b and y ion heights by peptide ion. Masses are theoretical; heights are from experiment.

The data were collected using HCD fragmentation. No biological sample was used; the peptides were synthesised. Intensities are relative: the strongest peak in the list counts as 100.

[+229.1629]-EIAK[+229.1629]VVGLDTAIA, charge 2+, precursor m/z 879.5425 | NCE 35
203.1390 5 y2
359.2128 17 b1
472.2969 8 b2
543.3340 6 b3
549.8680 30 b6 2+
578.3787 22 b7 2+
634.9208 16 b8 2+
692.4342 100 b9 2+
742.9581 58 b10 2+
778.4766 50 b11 2+
835.0187 11 b12 2+
900.5919 6 b4
999.6603 6 b5
1098.7288 3 b6
1155.7501 3 b7
1268.8342 1 b8
1286.7881 1 y11
1383.8612 2 b9

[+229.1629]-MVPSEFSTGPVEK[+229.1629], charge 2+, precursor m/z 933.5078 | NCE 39
361.2107 100 b1
376.2757 25 y1
460.2791 55 b2
505.3183 15 y2
604.3867 1 y3
644.3639 3 b4
701.4395 12 y4
758.4610 16 y5
773.4065 7 b5
859.5087 7 y6
920.4749 3 b6
946.5406 7 y7
1007.5070 2 b7
1093.6091 5 y8
1108.5546 2 b8
1165.5760 2 b9
1222.6517 1 y9
1309.6837 2 y10
1406.7365 14 y11
1505.8049 1 y12

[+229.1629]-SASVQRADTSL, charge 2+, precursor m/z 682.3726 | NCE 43
132.1019 10 y1
219.1339 24 y2
317.2022 30 b1
320.1816 3 y3
388.2393 24 b2
429.7534 27 b6 2+
465.2719 5 b7 2+
475.2714 85 b3
522.7854 100 b8 2+
573.3093 8 b9 2+
574.3398 80 b4
616.8253 12 b10 2+
662.3468 8 y6
702.3984 38 b5
790.4053 8 y7
889.4738 16 y8
976.5058 9 y9
1047.5430 12 y10

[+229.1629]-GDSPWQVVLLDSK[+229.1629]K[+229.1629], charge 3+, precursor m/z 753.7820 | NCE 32
287.1917 3 b1
367.2704 3 y2 2+
376.2757 32 y1
402.2186 35 b2
410.7865 100 y3 2+
468.2999 11 y4 2+
489.2506 20 b3
524.8420 13 y5 2+
581.3840 15 y6 2+
586.3034 3 b4
630.9182 14 y7 2+
680.4524 9 y8 2+
733.5336 4 y2
744.4817 12 y9 2+
772.3827 16 b5
820.5657 18 y3
837.5214 3 y10 2+
886.0477 16 y11 2+
900.4413 26 b6
929.5638 29 y12 2+
935.5926 30 y4
942.5352 13 b13 2+
999.5097 19 b7
1048.6766 22 y5
1098.5781 11 b8
1161.7607 21 y6
1211.6622 7 b9
1260.8291 10 y7
1324.7462 3 b10
1359.8976 5 y8
1439.7732 18 b11

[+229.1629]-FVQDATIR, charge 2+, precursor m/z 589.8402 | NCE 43
175.1190 89 y1
288.2030 12 y2
377.2386 54 b1
389.2507 6 y3
460.2878 100 y4
476.3070 40 b2
575.3148 7 y5
604.3656 20 b3
703.3734 9 y6
719.3926 79 b4
790.4297 27 b5
802.4418 13 y7
891.4774 13 b6

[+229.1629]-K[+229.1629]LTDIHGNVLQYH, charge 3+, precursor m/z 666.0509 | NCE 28
156.0768 100 y1
294.2177 2 b1 2+
319.1401 43 y2
350.7597 2 b2 2+
401.2836 2 b3 2+
447.1987 7 y3
458.7970 43 b4 2+
484.2408 6 y8 2+
515.3391 11 b5 2+
540.7829 4 y9 2+
583.8685 19 b6 2+
587.4281 2 b1
612.3793 9 b7 2+
659.3511 1 y5
669.4007 44 b8 2+
718.9349 40 b9 2+
773.3940 1 y6
775.4769 34 b10 2+
830.4155 5 y7
839.5062 43 b11 2+
916.5868 14 b4
921.0379 19 b12 2+
967.4744 2 y8
1029.6709 4 b5
1080.5585 3 y9
1166.7297 1 b6

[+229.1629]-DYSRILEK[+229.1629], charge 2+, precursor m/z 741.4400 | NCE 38
345.1971 31 b1
376.2004 2 b4 2+
376.2757 38 y1
444.2974 4 y5 2+
487.8134 5 y6 2+
489.2845 2 b6 2+
505.3183 16 y2
508.2605 11 b2
553.8058 5 b7 2+
569.3451 100 y7 2+
595.2925 7 b3
618.4024 19 y3
731.4865 18 y4
751.3936 11 b4
864.4777 2 b5
887.5876 1 y5
974.6196 2 y6
977.5618 2 b6
1106.6044 9 b7
1137.6830 6 y7